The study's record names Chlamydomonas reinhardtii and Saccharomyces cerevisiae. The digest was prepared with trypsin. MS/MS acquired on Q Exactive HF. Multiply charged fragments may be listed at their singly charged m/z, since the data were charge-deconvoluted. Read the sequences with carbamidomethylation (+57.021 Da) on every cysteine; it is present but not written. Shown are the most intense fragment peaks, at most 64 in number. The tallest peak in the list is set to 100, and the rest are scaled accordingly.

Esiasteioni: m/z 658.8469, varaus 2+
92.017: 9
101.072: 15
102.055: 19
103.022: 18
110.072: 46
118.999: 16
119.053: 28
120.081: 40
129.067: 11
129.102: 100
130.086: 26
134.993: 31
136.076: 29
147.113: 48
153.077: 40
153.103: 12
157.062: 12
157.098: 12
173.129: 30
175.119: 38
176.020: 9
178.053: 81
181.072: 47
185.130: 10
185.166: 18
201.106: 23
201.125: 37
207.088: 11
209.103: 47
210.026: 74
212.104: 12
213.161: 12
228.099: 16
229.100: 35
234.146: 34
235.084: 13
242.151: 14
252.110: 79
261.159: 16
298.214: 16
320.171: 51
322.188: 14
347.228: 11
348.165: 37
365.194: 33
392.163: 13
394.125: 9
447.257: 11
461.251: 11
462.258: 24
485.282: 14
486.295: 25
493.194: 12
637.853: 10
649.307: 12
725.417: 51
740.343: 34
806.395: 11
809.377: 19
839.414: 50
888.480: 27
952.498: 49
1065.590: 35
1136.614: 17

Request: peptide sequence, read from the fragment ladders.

Neutral precursor mass: 1315.679 Da, from m/z 658.8469 at charge 2+.

y ions, from the C-terminus, starting at water plus a proton (19.018):
y1 147.113: +128.095 = K
y2 234.146: +87.033 = S
y3 347.228: +113.082 = L/I
y4 462.258: +115.030 = D
y6 740.343: +278.085 = maybe D + Y, or M + M(+15.99); order not shown
y7 839.414: +99.071 = V
y8 952.498: +113.084 = L/I
y9 1065.590: +113.092 = L/I
y10 1136.614: +71.024 = A
Intact peptide (MH+) less the final y ion: 180.07 = H with the terminal +43.01

We read the b series from the N-terminus, starting from a proton (1.007):
b1 181.072: +180.065 = H with the terminal +43.01
b2 252.110: +71.038 = A
b3 365.194: +113.084 = L/I

What the steps support is (carb)-HALLV(278.085 Da)DLSK; they leave the rest open. Read L as L or I.

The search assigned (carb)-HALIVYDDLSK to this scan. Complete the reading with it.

YD accounts for the 278.085 gap (calc. 278.090).
Total: 1315.677 Da calculated, 1315.679 Da from the precursor.

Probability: 90%
Fragment annotation:
H immonium	110.07
y1-H2O	129.10
y1-NH3	130.09
Y immonium	136.08
y1	147.11
a1	153.08
b1	181.07
y2	234.15
b2	252.11
int. ALI	298.21
y3	347.23
b3	365.19
int. YDD	394.13
y4	462.26
int. VYDD	493.19
y6	740.34
y7	839.41
y8	952.50
y9	1065.59
y10	1136.61